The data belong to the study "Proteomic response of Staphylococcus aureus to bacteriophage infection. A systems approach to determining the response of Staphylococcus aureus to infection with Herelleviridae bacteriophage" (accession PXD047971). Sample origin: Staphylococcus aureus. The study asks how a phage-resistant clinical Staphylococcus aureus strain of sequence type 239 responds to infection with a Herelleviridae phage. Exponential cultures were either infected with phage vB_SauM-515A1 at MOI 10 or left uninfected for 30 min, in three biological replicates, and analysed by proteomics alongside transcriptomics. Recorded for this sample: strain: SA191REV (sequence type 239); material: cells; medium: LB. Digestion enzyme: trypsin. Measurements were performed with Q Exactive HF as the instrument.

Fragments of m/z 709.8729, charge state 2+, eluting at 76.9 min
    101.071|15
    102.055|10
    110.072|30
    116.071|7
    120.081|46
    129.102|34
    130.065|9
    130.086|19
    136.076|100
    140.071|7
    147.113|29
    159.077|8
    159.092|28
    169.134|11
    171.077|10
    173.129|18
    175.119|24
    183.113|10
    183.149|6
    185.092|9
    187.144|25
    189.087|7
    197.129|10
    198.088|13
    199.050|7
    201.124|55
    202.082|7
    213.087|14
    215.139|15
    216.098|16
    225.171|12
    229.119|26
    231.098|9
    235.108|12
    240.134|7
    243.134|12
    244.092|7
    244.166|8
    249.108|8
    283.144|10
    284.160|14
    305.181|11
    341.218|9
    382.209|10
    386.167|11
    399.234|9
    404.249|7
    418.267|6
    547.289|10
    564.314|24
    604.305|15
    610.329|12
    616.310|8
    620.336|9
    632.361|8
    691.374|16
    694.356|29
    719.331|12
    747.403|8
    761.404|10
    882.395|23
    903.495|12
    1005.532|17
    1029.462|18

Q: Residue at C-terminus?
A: Lysine (K)

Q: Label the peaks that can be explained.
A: {"147.113": "y(1) +K", "305.181": "y(3) +SA", "404.249": "y(4) +V", "632.361": "y(6) +VE", "761.404": "y(7) +E", "231.098": "b(2) +ET", "129.102": "y(1)-H2O", "130.086": "y(1)-NH3", "201.124": "y(2)-NH3", "213.087": "b(2)-H2O", "102.055": "a(1)"}

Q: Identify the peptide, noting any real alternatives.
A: ETLSNIEVEVSAK (confident, 99%)
Likely co-fragmented peptide: DLYFYDNESVR [z=2] - y(1) 175.119, b(2) 229.119, y(5) 604.305, y(6) 719.331, y(7) 882.395, y(8) 1029.462